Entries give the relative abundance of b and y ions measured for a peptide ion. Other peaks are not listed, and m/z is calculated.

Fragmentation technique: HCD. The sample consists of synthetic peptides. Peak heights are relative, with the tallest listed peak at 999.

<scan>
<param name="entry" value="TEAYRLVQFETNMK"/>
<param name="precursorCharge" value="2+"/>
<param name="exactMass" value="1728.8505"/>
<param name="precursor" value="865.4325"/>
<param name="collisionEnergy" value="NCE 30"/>
<mz>1452.712 1338.669 1237.621 1108.579 961.510 897.413 833.452 792.380 750.387 669.838 621.299 619.314 493.244 392.196 278.153 231.098 147.113</mz>
<intensity>477 214 516 359 570 179 999 413 477 203 213 270 281 327 586 272 499</intensity>
<ann>"b12" "b11" "b10" "b9" "b8" "y7" "b7" "b13++" "y12++" "b11++" "b5" "b10++" "y4" "y3" "y2" "b2" "y1"</ann>
</scan>

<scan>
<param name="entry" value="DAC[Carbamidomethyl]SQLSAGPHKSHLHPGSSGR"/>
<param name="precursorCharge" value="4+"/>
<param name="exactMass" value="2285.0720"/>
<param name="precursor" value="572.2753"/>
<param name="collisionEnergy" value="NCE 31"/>
<mz>862.951 806.409 762.893 727.374 700.677 697.338 647.333 618.322 575.636 560.279 537.941 517.760 508.931 485.252 463.226 349.172 347.102 280.643 187.071 175.119</mz>
<intensity>174 183 102 117 504 133 999 174 358 388 272 56 43 63 48 85 163 112 180 32</intensity>
<ann>"y17++" "y16++" "y15++" "y14++" "y20+++" "y7" "y19+++" "y18+++" "y17+++" "y6" "y16+++" "y10++" "y15+++" "y14+++" "y5" "y7++" "b3" "y6++" "b2" "y1"</ann>
</scan>

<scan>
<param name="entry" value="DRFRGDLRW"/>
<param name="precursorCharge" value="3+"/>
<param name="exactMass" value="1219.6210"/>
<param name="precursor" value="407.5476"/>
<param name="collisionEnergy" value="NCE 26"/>
<mz>646.331 589.309 508.773 475.254 474.282 430.722 419.204 401.720 374.180 361.198 316.667 288.156 272.135 205.097</mz>
<intensity>148 49 71 349 560 52 48 39 999 67 127 108 69 81</intensity>
<ann>"y5" "y4" "b8++" "y7++" "y3" "b7++" "b3" "y6++" "b6++" "y2" "b5++" "b4++" "b2" "y1"</ann>
</scan>

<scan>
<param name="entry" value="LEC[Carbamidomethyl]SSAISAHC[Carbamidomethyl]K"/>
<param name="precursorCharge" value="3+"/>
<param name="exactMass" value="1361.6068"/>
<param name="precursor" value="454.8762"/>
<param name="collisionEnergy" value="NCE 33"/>
<mz>960.457 873.425 786.393 715.356 648.266 625.269 602.271 577.229 560.747 515.240 490.197 480.732 444.202 437.216 403.165 393.700 358.181 307.143 301.639 258.123 243.134 222.605 147.113</mz>
<intensity>198 258 215 347 45 33 999 11 144 219 11 89 412 63 54 40 60 431 115 29 264 44 79</intensity>
<ann>"y9" "y8" "y7" "y6" "b6" "y11++" "y5" "b5" "y10++" "y4" "b4" "y9++" "y3" "y8++" "b3" "y7++" "y6++" "y2" "y5++" "y4++" "b2" "y3++" "y1"</ann>
</scan>

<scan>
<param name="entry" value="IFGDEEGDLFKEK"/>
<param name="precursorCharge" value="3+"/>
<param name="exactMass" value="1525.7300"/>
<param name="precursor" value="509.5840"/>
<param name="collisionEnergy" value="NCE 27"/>
<mz>1209.563 1094.536 965.494 863.342 836.451 779.430 707.330 664.403 633.796 605.285 551.319 547.772 483.251 433.208 418.729 404.250 332.705 276.155 261.160 147.113</mz>
<intensity>14 20 45 20 90 22 812 32 999 62 49 75 12 8 17 32 8 40 116 47</intensity>
<ann>"y10" "y9" "y8" "b8" "y7" "y6" "y12++" "y5" "y11++" "y10++" "y4" "y9++" "y8++" "b4" "y7++" "y3" "y5++" "y2" "b2" "y1"</ann>
</scan>